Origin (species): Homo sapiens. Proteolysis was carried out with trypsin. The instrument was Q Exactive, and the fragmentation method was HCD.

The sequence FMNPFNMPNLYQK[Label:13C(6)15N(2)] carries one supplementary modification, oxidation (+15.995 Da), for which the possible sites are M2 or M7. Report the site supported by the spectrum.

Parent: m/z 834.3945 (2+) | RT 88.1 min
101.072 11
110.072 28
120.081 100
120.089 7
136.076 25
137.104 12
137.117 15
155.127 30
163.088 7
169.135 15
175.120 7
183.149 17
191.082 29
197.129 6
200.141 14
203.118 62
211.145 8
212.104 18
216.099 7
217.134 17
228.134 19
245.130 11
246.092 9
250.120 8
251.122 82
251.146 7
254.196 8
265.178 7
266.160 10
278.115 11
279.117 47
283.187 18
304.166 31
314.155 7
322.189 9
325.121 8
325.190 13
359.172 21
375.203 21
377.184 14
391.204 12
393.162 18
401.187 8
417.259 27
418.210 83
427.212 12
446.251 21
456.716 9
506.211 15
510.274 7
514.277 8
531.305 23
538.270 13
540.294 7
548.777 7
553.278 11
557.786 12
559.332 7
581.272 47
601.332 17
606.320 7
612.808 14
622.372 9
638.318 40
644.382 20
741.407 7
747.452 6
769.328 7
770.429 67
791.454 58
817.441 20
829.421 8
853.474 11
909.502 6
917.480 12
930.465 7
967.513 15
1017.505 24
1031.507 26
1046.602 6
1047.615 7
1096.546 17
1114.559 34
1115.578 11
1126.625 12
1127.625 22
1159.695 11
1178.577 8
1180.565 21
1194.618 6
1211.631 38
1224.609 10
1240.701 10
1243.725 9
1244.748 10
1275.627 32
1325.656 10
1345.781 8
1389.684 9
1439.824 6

It is on M7, making the peptide FMNPFNM[Oxidation]PNLYQK[Label:13C(6)15N(2)]. Putting the modification on M7 matches b2 at 279.117, y10^2 at 638.318 and y10 at 1275.627; putting it on M2 does not.

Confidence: firm
Fragment ions: 120.081 = imm F, 251.122 = a2, 770.429 = y6, 581.272 = y9-NH3^2, 279.117 = b2, 638.318 = y10^2, 1211.631 = y10-CH4SO, 1275.627 = y10, 155.127 = y1, 1031.507 = y8, 136.076 = imm Y, 359.172 = internal NPF, 446.251 = y3, 283.187 = y2, 393.162 = b3, 137.117 = y1-H2O, 506.211 = internal PFNM[Oxidation], 967.513 = y8-CH4SO, 325.190 = internal PNL, 917.480 = y7, 853.474 = y7-CH4SO, 101.072 = imm Q, 266.160 = y2-NH3, 1389.684 = y11, 1178.577 = y9, 559.332 = y4, 265.178 = y2-H2O, 606.320 = y10-CH4SO^2